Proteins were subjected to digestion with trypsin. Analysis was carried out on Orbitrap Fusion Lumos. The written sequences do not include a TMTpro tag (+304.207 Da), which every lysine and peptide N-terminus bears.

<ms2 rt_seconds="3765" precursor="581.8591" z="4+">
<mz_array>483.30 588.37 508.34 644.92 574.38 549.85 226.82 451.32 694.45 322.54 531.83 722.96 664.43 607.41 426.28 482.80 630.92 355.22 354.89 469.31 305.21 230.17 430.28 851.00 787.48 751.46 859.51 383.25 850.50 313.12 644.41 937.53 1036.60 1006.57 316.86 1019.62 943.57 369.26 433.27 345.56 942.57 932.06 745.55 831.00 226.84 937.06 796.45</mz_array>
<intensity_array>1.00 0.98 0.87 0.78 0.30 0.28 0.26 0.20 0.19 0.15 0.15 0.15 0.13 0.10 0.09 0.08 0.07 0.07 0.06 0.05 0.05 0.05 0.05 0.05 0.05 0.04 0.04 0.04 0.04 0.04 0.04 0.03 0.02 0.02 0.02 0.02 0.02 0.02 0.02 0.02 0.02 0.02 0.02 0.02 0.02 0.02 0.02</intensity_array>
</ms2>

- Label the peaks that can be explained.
  451.32 → y1
508.34 → y2
607.41 → y3
664.43 → y4
751.46 → y5
937.53 → y7
1036.60 → y8
369.26 → b1^2+
426.28 → b2^2+
483.30 → b3^2+
531.83 → b4^2+
588.37 → b5^2+
644.92 → b6^2+
694.45 → b7^2+
722.96 → b8^2+
787.48 → b9^2+
831.00 → b10^2+
859.51 → b11^2+
850.50 → b11-18^2+
305.21 → whole tag
851.00 → b11-18^2+ 13C

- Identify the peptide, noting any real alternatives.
  KNNPLLVGESGVGK
Probability: 99%

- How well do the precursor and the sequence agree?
  m/z (calc) = 581.8584; error = +1.2 ppm.